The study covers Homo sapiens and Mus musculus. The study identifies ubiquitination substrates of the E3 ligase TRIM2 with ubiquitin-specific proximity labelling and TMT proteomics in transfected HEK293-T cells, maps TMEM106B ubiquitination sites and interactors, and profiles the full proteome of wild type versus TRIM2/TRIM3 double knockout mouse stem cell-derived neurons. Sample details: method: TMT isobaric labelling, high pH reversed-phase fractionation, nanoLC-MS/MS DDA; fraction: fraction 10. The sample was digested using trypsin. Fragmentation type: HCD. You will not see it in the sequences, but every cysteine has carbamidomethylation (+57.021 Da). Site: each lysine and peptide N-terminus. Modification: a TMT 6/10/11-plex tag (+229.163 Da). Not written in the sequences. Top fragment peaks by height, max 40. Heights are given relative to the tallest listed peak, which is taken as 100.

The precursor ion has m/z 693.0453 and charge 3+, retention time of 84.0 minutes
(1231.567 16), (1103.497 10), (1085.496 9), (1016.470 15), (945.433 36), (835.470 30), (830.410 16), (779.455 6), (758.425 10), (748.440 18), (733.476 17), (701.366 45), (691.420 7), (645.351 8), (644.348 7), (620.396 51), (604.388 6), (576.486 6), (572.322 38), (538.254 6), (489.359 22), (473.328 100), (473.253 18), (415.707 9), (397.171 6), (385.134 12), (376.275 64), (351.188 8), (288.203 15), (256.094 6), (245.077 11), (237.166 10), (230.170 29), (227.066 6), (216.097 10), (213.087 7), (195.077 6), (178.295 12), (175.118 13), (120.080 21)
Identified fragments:
y1 +K 376.275
y2 +P 473.328
y2++ 237.166
y3 +F 620.396
y4 +I 733.476
b3 +AGD 473.253
b4 +V 572.322
b5 +E 701.366
b6 +E 830.410
b7 +D 945.433
b8 +A 1016.470
b9 +S 1103.497
b10 +Q 1231.567
b9-H2O 1085.496
SQ internal 216.097
ED-H2O internal 227.066
ED internal 245.077
Imm-F 120.080
intact tag 230.170
Putative peptide: AGDVEEDASQLIFPK, probability 0.99
Formula: C87[13C]8H151N19[15N]2O30; Intensity explained: 70%; Bond coverage: 12 of 14; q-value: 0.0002; From protein: DNA-directed RNA polymerase II subunit RPB4 (POLR2D, O15514); Residues: 10-24; Neutral mass: 2076.114 Da